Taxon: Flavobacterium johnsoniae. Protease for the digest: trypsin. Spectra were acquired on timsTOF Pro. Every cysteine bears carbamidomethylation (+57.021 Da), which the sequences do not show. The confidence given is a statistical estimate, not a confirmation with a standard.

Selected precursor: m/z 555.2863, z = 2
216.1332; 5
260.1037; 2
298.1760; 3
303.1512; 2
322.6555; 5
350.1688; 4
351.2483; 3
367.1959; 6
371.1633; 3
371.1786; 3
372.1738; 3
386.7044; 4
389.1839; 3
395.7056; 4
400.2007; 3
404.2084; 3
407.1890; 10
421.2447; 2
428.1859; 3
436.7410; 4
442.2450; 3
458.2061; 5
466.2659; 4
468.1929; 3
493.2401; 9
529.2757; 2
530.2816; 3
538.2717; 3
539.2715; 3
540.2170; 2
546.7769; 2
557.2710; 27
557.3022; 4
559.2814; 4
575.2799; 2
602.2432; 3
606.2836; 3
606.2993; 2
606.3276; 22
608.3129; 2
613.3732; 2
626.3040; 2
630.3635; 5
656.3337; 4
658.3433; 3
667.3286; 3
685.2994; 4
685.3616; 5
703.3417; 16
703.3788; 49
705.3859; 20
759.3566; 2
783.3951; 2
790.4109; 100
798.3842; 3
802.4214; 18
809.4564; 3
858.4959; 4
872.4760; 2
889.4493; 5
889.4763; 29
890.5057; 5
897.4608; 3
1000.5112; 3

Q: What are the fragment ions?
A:
y4 493.2401
y5 606.3276
y6 703.3788
y7 790.4109
y7^2 395.7056
y8 889.4763
b4 407.1890
y2-18 216.1332
y6-18 685.3616
y7-18^2 386.7044
b4-18 389.1839
b7-18 759.3566
precursor-17^2 546.7769
internal CV 260.1037
internal SPI 298.1760
internal YVS 350.1688
internal SPIC 458.2061
internal PICVS 557.2710

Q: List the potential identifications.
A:
  GYVSPICVSK	0.99